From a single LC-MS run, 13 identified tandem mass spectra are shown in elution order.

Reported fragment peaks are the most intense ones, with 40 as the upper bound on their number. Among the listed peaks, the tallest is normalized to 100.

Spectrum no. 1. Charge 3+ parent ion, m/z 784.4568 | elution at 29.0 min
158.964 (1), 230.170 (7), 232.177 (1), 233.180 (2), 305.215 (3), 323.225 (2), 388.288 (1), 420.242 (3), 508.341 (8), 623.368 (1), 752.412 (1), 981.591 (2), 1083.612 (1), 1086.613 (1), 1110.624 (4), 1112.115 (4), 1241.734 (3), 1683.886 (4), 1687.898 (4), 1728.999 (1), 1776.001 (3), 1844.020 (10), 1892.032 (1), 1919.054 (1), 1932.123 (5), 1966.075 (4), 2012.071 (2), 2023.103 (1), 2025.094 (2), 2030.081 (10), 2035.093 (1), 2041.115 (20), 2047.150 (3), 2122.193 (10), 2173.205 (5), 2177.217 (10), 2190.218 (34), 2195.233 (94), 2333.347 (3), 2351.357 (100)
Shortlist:
#1 (tmtpro)-DK(tmtpro)EEGK(tmtpro)EDGK(tmtpro) (0.90)
Peak identities: 508.34: y2 | 623.37: y3 | 752.41: y4 | 1241.73: y6 | 1932.12: y9 | 420.24: b1 | 981.59: b3 | 1110.62: b4 | 1729.00: b7 | 1844.02: b8 | 2351.36: precursor | 305.22: tag ion

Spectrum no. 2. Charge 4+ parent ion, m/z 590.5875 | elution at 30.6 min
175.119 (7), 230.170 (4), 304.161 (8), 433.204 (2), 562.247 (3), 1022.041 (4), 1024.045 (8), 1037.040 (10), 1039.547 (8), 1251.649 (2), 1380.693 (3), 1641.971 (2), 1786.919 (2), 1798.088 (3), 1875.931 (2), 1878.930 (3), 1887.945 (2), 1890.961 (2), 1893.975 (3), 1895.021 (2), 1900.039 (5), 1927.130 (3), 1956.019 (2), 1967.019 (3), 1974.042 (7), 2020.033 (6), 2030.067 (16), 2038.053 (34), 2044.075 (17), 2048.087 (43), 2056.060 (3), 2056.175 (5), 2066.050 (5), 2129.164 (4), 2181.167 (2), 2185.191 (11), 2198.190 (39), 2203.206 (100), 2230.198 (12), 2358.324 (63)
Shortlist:
#1 (tmtpro)-LK(tmtpro)EEQK(tmtpro)EEEER (0.90)
Peak identities: 175.12: y1 | 304.16: y2 | 433.20: y3 | 562.25: y4 | 1251.65: y7 | 1380.69: y8 | 1798.09: b7 | 1927.13: b8 | 2056.18: b9

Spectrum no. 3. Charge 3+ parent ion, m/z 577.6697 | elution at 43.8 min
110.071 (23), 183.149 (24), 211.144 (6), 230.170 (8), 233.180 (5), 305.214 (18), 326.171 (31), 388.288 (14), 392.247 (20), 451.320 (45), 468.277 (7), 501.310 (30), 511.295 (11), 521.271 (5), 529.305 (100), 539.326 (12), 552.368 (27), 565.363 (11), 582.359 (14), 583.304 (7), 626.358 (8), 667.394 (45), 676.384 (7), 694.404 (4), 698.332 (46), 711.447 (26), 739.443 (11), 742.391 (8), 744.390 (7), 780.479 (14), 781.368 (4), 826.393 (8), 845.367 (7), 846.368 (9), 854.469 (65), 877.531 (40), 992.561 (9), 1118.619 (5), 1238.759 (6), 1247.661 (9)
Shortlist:
#1 (tmtpro)-SHPLDPIDTK(tmtpro) (0.99)
Peak identities: 451.32: y1 | 552.37: y2 | 667.39: y3 | 780.48: y4 | 877.53: y5 | 992.56: y6 | 392.25: b1 | 529.31: b2 | 626.36: b3 | 739.44: b4 | 854.47: b5 | 511.30: b2-H2O | 501.31: a2 | 711.45: a4 | 183.15: internal PL-CO | 211.14: internal PL | 326.17: internal PLD | 110.07: H immonium | 305.21: tag ion

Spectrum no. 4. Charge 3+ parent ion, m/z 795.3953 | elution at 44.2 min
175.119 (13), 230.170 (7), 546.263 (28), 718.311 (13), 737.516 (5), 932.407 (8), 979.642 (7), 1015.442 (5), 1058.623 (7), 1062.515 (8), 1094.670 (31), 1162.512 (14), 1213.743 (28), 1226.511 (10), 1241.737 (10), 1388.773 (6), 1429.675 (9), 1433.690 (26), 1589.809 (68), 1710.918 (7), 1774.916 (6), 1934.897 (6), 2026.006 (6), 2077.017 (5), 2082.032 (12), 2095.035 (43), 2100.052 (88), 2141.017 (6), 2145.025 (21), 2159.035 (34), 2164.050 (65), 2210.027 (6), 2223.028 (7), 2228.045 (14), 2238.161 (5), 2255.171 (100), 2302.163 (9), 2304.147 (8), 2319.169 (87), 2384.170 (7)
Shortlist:
#1 (tmtpro)-K(tmtpro)LEDFM(ox)STM(ox)DANGER (0.90)
Peak identities: 175.12: y1 | 546.26: y5 | 737.52: b1 | 979.64: b3 | 1094.67: b4 | 1241.74: b5 | 1388.77: b6 | 932.41: y9-CH4SO | 1226.51: y11-CH4SO | 1774.92: b10-CH4SO | 1213.74: a5 | 2384.17: precursor

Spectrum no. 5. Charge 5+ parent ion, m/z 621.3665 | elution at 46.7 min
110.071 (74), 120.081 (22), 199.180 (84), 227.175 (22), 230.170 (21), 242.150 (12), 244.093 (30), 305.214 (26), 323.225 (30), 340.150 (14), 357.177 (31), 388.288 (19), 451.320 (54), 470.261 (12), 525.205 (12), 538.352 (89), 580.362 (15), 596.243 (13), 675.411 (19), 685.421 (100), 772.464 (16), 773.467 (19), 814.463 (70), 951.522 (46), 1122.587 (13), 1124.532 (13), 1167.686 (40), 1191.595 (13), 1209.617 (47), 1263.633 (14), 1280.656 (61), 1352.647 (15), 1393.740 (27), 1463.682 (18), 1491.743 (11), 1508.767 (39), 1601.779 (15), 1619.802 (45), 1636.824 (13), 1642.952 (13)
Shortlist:
#1 (tmtpro)-TEAEK(tmtpro)PVPEK(tmtpro)ETASIEK(tmtpro) (0.90)
Peak identities: 451.32: y1 | 580.36: y2 | 1642.95: y9 | 1167.69: b5 | 305.21: tag ion

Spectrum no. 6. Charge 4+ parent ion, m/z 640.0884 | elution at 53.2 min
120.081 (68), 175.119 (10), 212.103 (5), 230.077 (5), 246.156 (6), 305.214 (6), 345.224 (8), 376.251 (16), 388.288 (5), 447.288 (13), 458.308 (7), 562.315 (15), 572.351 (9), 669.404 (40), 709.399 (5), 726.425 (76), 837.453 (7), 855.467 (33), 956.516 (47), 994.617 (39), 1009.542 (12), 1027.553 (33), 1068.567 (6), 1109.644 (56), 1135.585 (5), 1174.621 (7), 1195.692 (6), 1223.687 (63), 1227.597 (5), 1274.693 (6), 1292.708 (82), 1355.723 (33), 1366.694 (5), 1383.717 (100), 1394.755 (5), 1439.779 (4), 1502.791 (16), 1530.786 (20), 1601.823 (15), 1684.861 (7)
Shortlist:
#1 (tmtpro)-AADK(tmtpro)DNC(cam)FATEGPNLVAR (0.99)
Peak identities: 175.12: y1 | 246.16: y2 | 345.22: y3 | 458.31: y4 | 572.35: y5 | 669.40: y6 | 726.43: y7 | 855.47: y8 | 956.52: y9 | 1027.55: y10 | 1174.62: y11 | 376.25: b1 | 447.29: b2 | 562.32: b3 | 994.62: b4 | 1109.64: b5 | 1223.69: b6 | 1383.72: b7 | 1530.79: b8 | 1601.82: b9 | 709.40: y7-NH3 | 837.45: y8-H2O | 1009.54: y10-H2O | 1366.69: b7-NH3 | 1684.86: b10-H2O | 1195.69: a6 | 1355.72: a7 | 1502.79: a8 | 212.10: internal PN | 230.08: internal DN | 120.08: F immonium | 305.21: tag ion

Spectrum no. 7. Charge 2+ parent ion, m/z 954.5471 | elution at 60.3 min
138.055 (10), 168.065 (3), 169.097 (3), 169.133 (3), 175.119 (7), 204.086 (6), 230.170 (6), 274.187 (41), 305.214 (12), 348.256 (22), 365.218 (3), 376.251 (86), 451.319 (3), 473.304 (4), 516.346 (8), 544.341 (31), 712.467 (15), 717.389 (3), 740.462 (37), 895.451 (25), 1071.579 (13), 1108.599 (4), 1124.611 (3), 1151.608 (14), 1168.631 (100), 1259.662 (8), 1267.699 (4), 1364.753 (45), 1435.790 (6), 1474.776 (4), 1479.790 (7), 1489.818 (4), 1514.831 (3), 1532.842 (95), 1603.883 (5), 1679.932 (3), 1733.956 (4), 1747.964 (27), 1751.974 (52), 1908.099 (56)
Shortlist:
#1 (tmtpro)-APAPVPPGTVTQVDVR (0.99)
Peak identities: 175.12: y1 | 274.19: y2 | 717.39: y6 | 1071.58: y10 | 1168.63: y11 | 1267.70: y12 | 1364.75: y13 | 1435.79: y14 | 1532.84: y15 | 376.25: b1 | 473.30: b2 | 544.34: b3 | 740.46: b5 | 1151.61: y11-NH3 | 1514.83: y15-H2O | 348.26: a1 | 516.35: a3 | 712.47: a5 | 169.10: internal PA | 365.22: internal PAPV | 305.21: tag ion

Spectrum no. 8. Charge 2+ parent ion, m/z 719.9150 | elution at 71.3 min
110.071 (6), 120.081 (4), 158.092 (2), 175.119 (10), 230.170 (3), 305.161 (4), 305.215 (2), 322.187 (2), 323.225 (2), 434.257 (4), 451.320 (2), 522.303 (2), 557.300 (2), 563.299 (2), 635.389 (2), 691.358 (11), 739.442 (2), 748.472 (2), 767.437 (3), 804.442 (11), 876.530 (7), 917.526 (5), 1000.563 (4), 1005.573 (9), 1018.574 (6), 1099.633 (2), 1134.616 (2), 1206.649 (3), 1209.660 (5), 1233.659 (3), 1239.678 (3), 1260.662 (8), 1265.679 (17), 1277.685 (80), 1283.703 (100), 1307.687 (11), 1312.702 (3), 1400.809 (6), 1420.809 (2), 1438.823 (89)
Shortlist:
#1 (tmtpro)-EEQIITVFR (0.99)
Peak identities: 175.12: y1 | 322.19: y2 | 522.30: y4 | 635.39: y5 | 748.47: y6 | 876.53: y7 | 1005.57: y8 | 434.26: b1 | 563.30: b2 | 691.36: b3 | 804.44: b4 | 917.53: b5 | 1018.57: b6 | 158.09: y1-NH3 | 305.16: y2-NH3 | 1000.56: b6-H2O | 1099.63: b7-H2O | 1438.82: precursor | 120.08: F immonium | 305.22: tag ion

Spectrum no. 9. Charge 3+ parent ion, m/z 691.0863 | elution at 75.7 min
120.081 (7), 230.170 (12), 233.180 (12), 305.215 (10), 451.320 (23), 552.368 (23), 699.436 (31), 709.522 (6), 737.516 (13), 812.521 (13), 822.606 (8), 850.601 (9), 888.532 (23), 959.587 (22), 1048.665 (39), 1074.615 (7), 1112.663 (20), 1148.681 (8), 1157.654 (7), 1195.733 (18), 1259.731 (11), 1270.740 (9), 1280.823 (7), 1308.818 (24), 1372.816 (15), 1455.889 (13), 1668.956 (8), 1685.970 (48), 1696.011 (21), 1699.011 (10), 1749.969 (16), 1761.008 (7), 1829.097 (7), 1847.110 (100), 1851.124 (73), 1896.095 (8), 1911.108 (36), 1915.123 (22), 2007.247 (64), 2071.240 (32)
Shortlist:
#1 (tmtpro)-K(tmtpro)LM(ox)DFLFTK(tmtpro) (0.99)
Peak identities: 451.32: y1 | 552.37: y2 | 699.44: y3 | 812.52: y4 | 959.59: y5 | 1074.62: y6 | 737.52: b1 | 850.60: b2 | 1112.66: b4 | 1259.73: b5 | 1372.82: b6 | 1157.65: y7-CH4SO | 1270.74: y8-CH4SO | 1048.67: b4-CH4SO | 1195.73: b5-CH4SO | 1308.82: b6-CH4SO | 1455.89: b7-CH4SO | 709.52: a1 | 822.61: a2 | 2071.24: precursor | 120.08: F immonium | 305.22: tag ion

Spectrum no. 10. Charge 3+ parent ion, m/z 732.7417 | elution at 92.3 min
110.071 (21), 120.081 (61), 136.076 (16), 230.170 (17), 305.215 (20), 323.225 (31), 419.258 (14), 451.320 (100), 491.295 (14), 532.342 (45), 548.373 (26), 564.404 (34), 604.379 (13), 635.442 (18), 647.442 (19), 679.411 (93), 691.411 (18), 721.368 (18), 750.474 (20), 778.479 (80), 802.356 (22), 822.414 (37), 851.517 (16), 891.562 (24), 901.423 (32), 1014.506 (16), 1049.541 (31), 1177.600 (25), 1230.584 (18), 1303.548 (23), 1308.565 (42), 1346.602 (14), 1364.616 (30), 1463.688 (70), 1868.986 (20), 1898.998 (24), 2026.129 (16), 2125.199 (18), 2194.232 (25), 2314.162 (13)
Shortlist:
#1 (tmtpro)-NIFVLQQNLTNITMSR (0.99)
Peak identities: 721.37: y6 | 822.41: y7 | 1049.54: y9 | 1177.60: y10 | 419.26: b1 | 532.34: b2 | 679.41: b3 | 778.48: b4 | 891.56: b5 | 120.08: F immonium | 305.22: tag ion

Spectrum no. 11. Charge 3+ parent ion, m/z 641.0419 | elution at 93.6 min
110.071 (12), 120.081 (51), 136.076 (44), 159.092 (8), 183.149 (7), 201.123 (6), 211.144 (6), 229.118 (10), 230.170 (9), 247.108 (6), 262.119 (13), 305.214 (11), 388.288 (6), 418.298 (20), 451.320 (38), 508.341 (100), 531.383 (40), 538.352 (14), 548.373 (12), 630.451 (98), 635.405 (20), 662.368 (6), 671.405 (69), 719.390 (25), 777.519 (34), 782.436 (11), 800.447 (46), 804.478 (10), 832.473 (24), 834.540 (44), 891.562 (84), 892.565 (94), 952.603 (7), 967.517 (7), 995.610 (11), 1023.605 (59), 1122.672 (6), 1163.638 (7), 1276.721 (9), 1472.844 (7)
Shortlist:
#1 (tmtpro)-LLVFGGMVEYGK(tmtpro) (0.99)
Peak identities: 451.32: y1 | 508.34: y2 | 671.41: y3 | 800.45: y4 | 418.30: b1 | 531.38: b2 | 630.45: b3 | 777.52: b4 | 834.54: b5 | 891.56: b6 | 782.44: y4-H2O | 201.12: internal VE-CO | 229.12: internal VE | 262.12: internal FGG | 120.08: F immonium | 136.08: Y immonium | 305.21: tag ion | 892.57: b6 M+1

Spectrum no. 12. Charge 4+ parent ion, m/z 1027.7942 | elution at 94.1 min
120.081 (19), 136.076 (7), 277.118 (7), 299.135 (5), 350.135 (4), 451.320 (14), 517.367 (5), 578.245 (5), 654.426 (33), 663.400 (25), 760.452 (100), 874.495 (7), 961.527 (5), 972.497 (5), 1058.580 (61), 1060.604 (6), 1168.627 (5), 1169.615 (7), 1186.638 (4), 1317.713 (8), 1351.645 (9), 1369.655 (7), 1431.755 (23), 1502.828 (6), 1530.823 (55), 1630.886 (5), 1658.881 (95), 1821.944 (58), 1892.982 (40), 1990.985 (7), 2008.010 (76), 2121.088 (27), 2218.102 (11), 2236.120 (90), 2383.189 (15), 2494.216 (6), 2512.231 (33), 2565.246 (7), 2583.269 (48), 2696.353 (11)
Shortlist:
#1 (tmtpro)-VLHPPPDQENVQYADLDFEAILLQPSNPPDK(tmtpro) (0.99)
Peak identities: 451.32: y1 | 663.40: y3 | 760.45: y4 | 874.50: y5 | 961.53: y6 | 1058.58: y7 | 1186.64: y8 | 517.37: b2 | 654.43: b3 | 1060.60: b7 | 1317.71: b9 | 1431.76: b10 | 1530.82: b11 | 1658.88: b12 | 1821.94: b13 | 1892.98: b14 | 2008.01: b15 | 2121.09: b16 | 2236.12: b17 | 2383.19: b18 | 2512.23: b19 | 2583.27: b20 | 2696.35: b21 | 1168.63: y8-H2O | 1169.62: y8-NH3 | 1990.99: b15-NH3 | 2218.10: b17-H2O | 2494.22: b19-H2O | 2565.25: b20-H2O | 1502.83: a11 | 1630.89: a12 | 277.12: internal FE | 299.14: internal PSN | 350.14: internal YAD | 120.08: F immonium | 136.08: Y immonium

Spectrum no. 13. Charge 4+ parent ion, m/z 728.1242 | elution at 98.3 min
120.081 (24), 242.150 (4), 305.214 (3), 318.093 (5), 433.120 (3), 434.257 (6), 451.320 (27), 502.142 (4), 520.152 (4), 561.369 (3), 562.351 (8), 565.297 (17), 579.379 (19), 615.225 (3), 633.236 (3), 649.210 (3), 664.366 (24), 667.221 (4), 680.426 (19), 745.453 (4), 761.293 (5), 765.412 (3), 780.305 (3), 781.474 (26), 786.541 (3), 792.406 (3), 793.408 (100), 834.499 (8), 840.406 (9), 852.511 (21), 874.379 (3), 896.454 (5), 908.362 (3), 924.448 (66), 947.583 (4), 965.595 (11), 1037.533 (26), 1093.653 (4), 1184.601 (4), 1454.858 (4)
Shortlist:
#1 (tmtpro)-EMVEMLFSDDSDLQLATTQK(tmtpro) (0.99)
Peak identities: 451.32: y1 | 579.38: y2 | 680.43: y3 | 781.47: y4 | 852.51: y5 | 965.60: y6 | 1093.65: y7 | 434.26: b1 | 565.30: b2 | 664.37: b3 | 793.41: b4 | 924.45: b5 | 1037.53: b6 | 1184.60: b7 | 561.37: y2-H2O | 562.35: y2-NH3 | 834.50: y5-H2O | 947.58: y6-H2O | 765.41: a4 | 896.45: a5 | 242.15: internal LQ | 318.09: internal SDD | 433.12: internal DDSD | 120.08: F immonium | 305.21: tag ion

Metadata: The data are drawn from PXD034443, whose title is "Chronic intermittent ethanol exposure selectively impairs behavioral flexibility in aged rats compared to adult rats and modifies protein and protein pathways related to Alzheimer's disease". Taxonomy: Rattus norvegicus. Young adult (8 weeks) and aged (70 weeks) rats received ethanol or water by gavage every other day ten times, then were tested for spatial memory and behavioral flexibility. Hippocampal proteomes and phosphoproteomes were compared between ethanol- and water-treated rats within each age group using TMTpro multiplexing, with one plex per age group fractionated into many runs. The sample: material: hippocampus; time: young adult (8 weeks old at start); tmt mix: ethanol gavage and water gavage rats; fraction: 23. Enzyme: trypsin. Source instrument: Q Exactive HF.